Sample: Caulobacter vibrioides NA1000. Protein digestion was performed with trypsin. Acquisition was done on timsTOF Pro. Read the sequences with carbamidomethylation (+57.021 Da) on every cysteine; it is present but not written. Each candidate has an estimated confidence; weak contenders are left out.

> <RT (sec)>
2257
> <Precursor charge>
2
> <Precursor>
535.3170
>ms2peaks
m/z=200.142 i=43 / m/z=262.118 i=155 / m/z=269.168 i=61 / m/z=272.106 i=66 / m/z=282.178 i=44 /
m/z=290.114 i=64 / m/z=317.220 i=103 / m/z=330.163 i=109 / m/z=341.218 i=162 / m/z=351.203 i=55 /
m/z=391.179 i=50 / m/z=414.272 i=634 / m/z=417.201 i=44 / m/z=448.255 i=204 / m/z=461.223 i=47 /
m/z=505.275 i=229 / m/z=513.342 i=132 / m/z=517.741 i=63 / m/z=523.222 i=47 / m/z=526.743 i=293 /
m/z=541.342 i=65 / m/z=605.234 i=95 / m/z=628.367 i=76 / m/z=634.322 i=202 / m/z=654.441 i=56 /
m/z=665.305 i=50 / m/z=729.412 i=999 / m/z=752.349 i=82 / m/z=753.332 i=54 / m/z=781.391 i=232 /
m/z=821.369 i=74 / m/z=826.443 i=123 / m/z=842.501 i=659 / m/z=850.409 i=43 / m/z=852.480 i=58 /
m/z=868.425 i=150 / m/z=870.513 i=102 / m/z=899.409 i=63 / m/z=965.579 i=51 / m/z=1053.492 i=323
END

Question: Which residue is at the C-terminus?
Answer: K = lysine.

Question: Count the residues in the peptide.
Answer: Its length is 10 residues.

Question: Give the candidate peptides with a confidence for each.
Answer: NLITDVPGLK, very high

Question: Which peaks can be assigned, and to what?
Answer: 317.220 -> y3, 414.272 -> y4, 513.342 -> y5, 628.367 -> y6, 729.412 -> y7, 842.501 -> y8, 341.218 -> b3, 200.142 -> a2

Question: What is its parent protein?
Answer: L-aminopeptidase/D-esterase dmpA (CCNA_02269, A0A0H3C8M9), residues 8 to 17.

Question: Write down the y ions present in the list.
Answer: y3, y4, y5, y6, y7 and y8.

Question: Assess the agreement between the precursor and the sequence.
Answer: The m/z calculates to 535.3162, so the error is +1.4 ppm.

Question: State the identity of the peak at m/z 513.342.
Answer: m/z 513.342 is assigned as y5, that is, the last 5 residues (VPGLK), charge 1+.